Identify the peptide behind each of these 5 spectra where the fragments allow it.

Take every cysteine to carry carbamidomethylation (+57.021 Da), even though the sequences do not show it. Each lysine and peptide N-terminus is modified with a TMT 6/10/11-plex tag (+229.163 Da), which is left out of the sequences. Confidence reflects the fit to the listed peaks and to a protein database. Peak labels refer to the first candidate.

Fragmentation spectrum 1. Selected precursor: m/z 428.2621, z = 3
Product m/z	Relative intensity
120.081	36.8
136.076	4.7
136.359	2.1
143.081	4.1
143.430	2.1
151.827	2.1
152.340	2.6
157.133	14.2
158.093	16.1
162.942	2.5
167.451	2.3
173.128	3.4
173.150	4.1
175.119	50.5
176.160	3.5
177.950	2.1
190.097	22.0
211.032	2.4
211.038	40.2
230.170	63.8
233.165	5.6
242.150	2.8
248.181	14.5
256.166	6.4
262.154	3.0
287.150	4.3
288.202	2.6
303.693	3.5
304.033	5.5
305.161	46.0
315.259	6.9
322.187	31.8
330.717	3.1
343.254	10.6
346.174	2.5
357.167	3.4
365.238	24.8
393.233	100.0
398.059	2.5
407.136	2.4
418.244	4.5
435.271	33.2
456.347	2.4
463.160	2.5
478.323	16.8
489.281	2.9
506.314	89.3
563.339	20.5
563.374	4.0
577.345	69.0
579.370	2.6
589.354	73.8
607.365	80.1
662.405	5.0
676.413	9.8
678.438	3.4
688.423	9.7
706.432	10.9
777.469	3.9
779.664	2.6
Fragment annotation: y1 +R 175.119, y2 +F 322.187, y3 +I 435.271, y5 +AA 577.345, y6 +V 676.413, b1 +Y 393.233, b2 +L 506.314, b3 +T 607.365, b4 +V 706.432, b5 +A 777.469, y1-NH3 158.093, y2-NH3 305.161, y3-NH3 418.244, y4-NH3 489.281, b3-H2O 589.354, b4-H2O 688.423, a1 365.238, a2 478.323, a3 579.370, a4 678.438, int. AA 143.081, int. VAA 242.150, int. AAI 256.166, imm F 120.081, imm Y 136.076, tag ion 230.170
Likeliest peptide: YLTVAAIFR [99%]
Theoretical neutral mass: 1281.7648 Da
Error: -0.3 ppm
Precursor neutral mass: 1281.764 Da

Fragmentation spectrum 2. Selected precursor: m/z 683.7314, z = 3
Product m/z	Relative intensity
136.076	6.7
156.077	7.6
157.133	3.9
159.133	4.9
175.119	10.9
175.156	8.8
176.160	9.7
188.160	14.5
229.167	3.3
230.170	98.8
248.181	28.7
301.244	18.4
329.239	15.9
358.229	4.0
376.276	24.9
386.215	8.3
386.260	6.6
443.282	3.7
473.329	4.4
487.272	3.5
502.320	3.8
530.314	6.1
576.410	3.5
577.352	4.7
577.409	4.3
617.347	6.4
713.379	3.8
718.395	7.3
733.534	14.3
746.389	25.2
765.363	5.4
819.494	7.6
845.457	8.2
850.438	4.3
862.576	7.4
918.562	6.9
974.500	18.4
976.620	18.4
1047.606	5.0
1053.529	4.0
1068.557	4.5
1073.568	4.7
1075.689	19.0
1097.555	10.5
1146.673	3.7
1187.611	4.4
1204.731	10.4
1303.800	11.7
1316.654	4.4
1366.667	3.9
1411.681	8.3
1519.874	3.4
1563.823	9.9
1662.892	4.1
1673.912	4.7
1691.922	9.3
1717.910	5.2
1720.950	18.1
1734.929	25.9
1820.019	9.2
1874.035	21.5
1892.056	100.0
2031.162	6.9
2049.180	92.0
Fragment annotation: y1 +K 376.276, y2 +K 733.534, y3 +E 862.576, y4 +N 976.620, y5 +V 1075.689, y6 +E 1204.731, y7 +V 1303.800, y9 +SE 1519.874, y12 +GGS 1720.950, b1 +V 329.239, b2 +G 386.260, b3 +G 443.282, b4 +S 530.314, b5 +S 617.347, b6 +E 746.389, b7 +V 845.457, b8 +E 974.500, b9 +V 1073.568, b10 +N 1187.611, b11 +E 1316.654, b12 +K 1673.912, a1 301.244, a4 502.320, a6 718.395, p 2049.180, tag ion 230.170
Likeliest peptide: VGGSSEVEVNEKK [99%]
Theoretical neutral mass: 2048.1722 Da
Error: +0.1 ppm
Precursor neutral mass: 2048.172 Da

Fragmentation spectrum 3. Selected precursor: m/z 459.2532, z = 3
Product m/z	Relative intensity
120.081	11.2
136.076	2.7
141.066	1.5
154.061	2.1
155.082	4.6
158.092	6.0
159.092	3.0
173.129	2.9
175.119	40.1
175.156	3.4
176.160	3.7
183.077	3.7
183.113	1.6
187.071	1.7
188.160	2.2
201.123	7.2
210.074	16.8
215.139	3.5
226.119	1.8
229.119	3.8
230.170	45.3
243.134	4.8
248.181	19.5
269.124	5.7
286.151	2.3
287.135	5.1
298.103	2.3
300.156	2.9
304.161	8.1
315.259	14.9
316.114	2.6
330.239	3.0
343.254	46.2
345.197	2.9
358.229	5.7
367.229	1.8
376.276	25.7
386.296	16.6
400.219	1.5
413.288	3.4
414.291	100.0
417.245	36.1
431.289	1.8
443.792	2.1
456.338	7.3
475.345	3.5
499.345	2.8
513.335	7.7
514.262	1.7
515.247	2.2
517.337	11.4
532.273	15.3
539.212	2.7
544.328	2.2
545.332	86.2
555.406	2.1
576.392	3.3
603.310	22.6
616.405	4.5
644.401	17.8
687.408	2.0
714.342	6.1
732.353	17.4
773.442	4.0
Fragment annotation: y1 +R 175.119, y2 +E 304.161, y3 +L 417.245, y4 +D 532.273, y5 +A 603.310, y6 +E 732.353, b1 +L 343.254, b2 +A 414.291, b3 +M 545.332, b4 +V 644.401, b5 +E 773.442, y1-NH3 158.092, y2-H2O 286.151, y2-NH3 287.135, y3-NH3 400.219, y4-H2O 514.262, y4-NH3 515.247, y6-H2O 714.342, a1 315.259, a2 386.296, a3 517.337, a4 616.405, int. AD 187.071, int. VE-CO 201.123, int. LE-CO 215.139, int. VE 229.119, int. LE 243.134, int. EAD-H2O 298.103, int. VEA 300.156, int. EAD 316.114, tag ion 230.170
Likeliest peptide: LAMVEADLER [99%]
Theoretical neutral mass: 1374.7380 Da
Error: -0.2 ppm
Precursor neutral mass: 1374.738 Da

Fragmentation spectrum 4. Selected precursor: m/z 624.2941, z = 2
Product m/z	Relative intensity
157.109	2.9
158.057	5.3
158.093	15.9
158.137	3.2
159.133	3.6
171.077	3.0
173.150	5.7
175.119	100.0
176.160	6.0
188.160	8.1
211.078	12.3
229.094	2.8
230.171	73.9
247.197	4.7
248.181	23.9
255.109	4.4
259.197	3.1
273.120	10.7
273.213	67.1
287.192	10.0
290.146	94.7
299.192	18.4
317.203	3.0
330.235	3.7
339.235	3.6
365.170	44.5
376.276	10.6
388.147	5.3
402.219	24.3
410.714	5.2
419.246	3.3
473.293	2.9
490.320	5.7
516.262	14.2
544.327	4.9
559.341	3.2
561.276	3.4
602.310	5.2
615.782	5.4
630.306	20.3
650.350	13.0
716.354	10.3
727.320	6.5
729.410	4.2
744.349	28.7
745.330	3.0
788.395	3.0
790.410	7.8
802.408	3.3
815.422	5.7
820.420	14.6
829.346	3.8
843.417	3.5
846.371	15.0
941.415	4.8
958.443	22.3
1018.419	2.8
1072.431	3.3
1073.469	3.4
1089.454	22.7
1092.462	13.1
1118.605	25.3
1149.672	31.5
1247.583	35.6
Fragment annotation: y1 +R 175.119, y2 +D 290.146, y7 846.371, b1 +G 287.192, b2 +D 402.219, b3 +N 516.262, b4 +N 630.306, b5 +N 744.349, b6 +V 843.417, b7 +D 958.443, b8 +D 1073.469, y1-H2O 157.109, y1-NH3 158.093, y2-NH3 273.120, y3-NH3 388.147, y7-NH3 829.346, b5-NH3 727.320, b7-NH3 941.415, a1 259.197, a4 602.310, a5 716.354, a6 815.422, p-NH3(2+) 615.782, p 1247.583, int. NN 229.094, tag ion 230.171
Likeliest peptide: GDNNNVDDR [99%]
Theoretical neutral mass: 1246.5741 Da
Error: -0.4 ppm
Precursor neutral mass: 1246.574 Da

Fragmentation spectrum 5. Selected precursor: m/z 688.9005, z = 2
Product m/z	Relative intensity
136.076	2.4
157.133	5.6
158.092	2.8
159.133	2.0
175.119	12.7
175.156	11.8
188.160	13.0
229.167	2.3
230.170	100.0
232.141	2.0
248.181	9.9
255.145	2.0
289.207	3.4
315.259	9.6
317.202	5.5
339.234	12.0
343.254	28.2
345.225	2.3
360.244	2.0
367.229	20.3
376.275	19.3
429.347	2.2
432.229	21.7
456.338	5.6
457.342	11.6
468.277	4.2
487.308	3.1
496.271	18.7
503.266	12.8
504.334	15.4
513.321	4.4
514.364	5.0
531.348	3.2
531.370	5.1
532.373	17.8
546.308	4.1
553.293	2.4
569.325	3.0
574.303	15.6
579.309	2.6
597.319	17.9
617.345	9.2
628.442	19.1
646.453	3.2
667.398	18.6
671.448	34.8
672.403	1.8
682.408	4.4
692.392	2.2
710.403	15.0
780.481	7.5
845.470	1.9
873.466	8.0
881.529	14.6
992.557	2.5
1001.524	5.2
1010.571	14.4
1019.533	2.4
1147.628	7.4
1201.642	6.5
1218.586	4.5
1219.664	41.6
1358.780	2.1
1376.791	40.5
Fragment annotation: none
Likeliest peptide: no confident match
Precursor neutral mass: 1375.786 Da

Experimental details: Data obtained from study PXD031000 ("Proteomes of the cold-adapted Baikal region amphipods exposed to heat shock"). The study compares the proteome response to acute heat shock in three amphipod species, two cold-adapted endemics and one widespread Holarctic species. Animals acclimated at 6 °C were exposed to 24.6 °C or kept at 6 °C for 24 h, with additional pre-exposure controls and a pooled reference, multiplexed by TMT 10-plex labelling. Digestion protease: trypsin. MS instrument: Q Exactive. Fragments with a clear isotope pattern were recalculated as singly charged ions.